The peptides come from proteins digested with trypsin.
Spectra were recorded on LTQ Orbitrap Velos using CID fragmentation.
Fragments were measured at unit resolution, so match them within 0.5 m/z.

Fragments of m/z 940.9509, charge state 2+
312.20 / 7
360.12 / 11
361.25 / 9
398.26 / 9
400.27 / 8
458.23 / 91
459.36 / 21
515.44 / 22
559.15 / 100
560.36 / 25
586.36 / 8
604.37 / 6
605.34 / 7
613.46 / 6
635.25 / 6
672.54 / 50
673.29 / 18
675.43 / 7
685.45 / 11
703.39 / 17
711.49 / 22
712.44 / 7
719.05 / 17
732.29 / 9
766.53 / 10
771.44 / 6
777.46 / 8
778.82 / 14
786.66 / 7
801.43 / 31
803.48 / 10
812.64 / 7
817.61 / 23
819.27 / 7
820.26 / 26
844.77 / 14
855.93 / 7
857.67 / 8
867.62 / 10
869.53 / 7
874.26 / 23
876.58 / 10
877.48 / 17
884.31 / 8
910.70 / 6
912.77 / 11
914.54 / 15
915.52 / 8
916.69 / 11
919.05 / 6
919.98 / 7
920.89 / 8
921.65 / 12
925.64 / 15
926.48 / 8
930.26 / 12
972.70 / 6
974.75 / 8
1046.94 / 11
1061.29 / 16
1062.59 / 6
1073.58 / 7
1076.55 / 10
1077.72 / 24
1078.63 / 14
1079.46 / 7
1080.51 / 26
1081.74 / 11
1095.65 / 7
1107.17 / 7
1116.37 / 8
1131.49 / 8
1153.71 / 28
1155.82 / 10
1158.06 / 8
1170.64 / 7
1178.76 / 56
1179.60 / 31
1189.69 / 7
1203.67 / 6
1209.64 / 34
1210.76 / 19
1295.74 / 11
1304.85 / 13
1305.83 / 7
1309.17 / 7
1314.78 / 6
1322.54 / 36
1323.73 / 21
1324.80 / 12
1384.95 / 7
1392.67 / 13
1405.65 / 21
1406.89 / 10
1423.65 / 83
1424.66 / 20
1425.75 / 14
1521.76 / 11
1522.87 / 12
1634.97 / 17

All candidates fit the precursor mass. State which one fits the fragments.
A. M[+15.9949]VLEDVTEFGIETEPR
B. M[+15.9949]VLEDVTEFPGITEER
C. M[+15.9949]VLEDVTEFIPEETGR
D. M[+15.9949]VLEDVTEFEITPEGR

The answer is D. In terms of matched b and y ions, the counts are 12 for A, 12 for B, 12 for C and 19 for D.

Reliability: 0.99
Peak annotations: 360.12 (b3), 458.23 (y4), 459.36 (y4 13C), 559.15 (y5), 586.36 (b5-H2O), 604.37 (b5), 672.54 (y6), 675.43 (a6), 685.45 (b6-H2O), 703.39 (b6), 801.43 (y7), 867.62 (y15++), 1062.59 (b9-H2O), 1077.72 (y9), 1078.63 (y9 13C), 1080.51 (b9), 1178.76 (y10), 1179.60 (y10 13C), 1209.64 (b10), 1210.76 (b10 13C), 1322.54 (b11), 1323.73 (b11 13C), 1392.67 (y12), 1405.65 (b12-H2O), 1423.65 (b12), 1424.66 (b12 13C), 1521.76 (y13), 1522.87 (y13 13C), 1634.97 (y14)